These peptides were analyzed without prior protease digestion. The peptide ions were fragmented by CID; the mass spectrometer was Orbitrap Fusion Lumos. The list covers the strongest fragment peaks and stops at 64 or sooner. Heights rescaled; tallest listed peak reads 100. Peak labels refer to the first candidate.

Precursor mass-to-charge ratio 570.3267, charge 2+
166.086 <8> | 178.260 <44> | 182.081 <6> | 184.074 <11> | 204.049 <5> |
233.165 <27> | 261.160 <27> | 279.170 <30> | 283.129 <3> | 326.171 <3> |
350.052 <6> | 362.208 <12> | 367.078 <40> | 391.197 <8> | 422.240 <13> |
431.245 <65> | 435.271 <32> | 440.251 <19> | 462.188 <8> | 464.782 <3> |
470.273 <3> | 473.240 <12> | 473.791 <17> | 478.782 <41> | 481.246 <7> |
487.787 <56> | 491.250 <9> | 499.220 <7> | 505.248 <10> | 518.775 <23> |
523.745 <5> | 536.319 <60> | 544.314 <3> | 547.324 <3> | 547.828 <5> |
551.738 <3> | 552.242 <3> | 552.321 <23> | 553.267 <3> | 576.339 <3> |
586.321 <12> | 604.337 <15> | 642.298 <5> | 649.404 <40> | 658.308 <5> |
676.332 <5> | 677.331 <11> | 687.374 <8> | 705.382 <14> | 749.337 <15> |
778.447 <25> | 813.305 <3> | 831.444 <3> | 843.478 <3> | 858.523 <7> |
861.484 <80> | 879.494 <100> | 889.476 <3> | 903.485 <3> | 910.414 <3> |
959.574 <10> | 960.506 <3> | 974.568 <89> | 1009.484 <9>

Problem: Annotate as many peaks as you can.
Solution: 166.086 [y_1+]; 233.165 [a_2+]; 261.160 [b_2+]; 279.170 [y_2+]; 362.208 [b_3+]; 422.240 [b_7-H2O++]; 431.245 [b_7++]; 435.271 [y_3+]; 440.251 [y_7++]; 473.240 [b_4-H2O+]; 478.782 [b_8-H2O++]; 487.787 [b_8++]; 491.250 [b_4+]; 536.319 [y_4+]; 576.339 [a_5+]; 586.321 [b_5-H2O+]; 604.337 [b_5+]; 649.404 [y_5+]; 687.374 [b_6-H2O+]; 705.382 [b_6+]; 778.447 [y_6+]; 843.478 [b_7-H2O+]; 861.484 [b_7+]; 879.494 [y_7+]; 974.568 [b_8+]

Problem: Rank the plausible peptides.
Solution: FLTELTRLF
Match probability: 0.99

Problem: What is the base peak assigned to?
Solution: The signal at m/z 879.494 is annotated y_7+: the last 7 residues (TELTRLF), charge 1+.

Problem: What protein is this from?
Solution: Signal recognition particle 14 kDa protein (SRP14, P37108), residues 9 to 17.